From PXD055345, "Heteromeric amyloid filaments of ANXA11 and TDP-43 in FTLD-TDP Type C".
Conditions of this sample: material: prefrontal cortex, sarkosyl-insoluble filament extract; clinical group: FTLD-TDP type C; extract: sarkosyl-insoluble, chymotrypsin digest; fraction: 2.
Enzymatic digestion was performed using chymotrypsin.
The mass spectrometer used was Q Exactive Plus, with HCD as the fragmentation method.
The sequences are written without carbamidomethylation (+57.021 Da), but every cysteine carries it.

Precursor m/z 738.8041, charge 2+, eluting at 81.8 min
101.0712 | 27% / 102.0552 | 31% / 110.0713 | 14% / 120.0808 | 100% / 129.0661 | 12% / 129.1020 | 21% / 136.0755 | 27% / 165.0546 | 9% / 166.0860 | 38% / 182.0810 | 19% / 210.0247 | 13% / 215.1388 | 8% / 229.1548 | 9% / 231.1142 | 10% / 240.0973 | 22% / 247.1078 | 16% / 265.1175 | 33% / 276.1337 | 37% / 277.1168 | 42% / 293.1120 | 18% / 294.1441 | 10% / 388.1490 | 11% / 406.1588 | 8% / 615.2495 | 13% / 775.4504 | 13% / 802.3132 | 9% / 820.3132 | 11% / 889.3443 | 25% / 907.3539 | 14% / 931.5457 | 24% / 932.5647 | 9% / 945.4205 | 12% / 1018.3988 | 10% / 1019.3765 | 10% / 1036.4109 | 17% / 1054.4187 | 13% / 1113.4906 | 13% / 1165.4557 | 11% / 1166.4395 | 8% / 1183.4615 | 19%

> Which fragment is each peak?
120.0808: Imm-F, 277.1168: y2-NH3, 166.0860: y1, 276.1337: y2-H2O, 265.1175: a2, 102.0552: a1, 136.0755: Imm-Y, 101.0712: Imm-Q, 889.3443: b7-H2O, 1183.4615: b9, 293.1120: b2, 1036.4109: b8-H2O, 110.0713: Imm-H, 907.3539: b7, 1054.4187: b8, 1165.4557: b9-H2O, 820.3132: b6, 294.1441: y2, 802.3132: b6-H2O, 1166.4395: b9-NH3, 406.1588: y3-NH3

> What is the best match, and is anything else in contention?
EYFEHNSFEQF - 99%